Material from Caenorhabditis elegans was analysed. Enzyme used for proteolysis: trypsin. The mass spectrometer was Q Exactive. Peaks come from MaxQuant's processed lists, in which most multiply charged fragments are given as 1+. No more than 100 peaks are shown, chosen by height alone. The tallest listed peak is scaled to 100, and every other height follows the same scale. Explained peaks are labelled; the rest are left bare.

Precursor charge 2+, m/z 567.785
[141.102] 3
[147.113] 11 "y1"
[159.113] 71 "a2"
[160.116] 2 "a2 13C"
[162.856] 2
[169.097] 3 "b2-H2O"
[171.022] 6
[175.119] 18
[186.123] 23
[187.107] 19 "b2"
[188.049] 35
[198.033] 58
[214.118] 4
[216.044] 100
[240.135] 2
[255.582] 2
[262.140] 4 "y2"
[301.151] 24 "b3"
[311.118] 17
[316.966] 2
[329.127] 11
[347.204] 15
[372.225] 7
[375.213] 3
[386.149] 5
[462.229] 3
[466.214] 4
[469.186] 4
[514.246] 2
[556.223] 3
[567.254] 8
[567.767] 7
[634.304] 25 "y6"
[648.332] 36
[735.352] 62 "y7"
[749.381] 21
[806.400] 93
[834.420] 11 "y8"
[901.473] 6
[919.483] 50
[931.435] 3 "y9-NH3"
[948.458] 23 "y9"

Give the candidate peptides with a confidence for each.
SVNVTGSDIDK, almost certain, 99%

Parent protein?
FACT complex subunit SSRP1-A (hmg-4, P41848), residues 39 to 49.